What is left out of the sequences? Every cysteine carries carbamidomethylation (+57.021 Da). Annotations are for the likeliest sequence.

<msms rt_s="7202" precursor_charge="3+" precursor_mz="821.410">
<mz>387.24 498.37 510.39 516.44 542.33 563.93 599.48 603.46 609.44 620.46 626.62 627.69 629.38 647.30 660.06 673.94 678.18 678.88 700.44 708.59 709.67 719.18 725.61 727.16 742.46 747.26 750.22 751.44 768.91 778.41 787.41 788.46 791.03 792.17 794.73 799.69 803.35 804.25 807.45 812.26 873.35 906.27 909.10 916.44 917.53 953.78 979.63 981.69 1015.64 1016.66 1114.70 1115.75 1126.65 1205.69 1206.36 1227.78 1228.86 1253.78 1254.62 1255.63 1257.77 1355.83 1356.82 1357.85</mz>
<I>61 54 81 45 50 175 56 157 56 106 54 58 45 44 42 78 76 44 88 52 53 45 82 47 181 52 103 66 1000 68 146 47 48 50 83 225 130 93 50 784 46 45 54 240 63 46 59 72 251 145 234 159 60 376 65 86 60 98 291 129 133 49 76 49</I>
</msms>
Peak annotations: y10 (1205.69) | y10(2+) (603.46) | y11(2+) (660.06) | b12 (1257.77) | b13(2+) (678.18) | b8-NH3 (812.26) | b11-H2O (1126.65) | b11-H2O(2+) (563.93) | b12-H2O(2+) (620.46) | b7 or b14(2+) (742.46)
Peptide call: [+43.0058]-SAREAALSNNSIPEEVYDNLVK
Confidence: speculative
Other contenders: none
Neutral mass: 2461.208 Da

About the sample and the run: Sample species: Bacillus subtilis subsp. subtilis str. 168. The sample: strain: 168 trp+; material: cells; extract: Lys-C digest; method: LTQ Orbitrap Elite, CID. These are CID spectra. Fragments were measured at unit resolution, so match them within 0.5 m/z.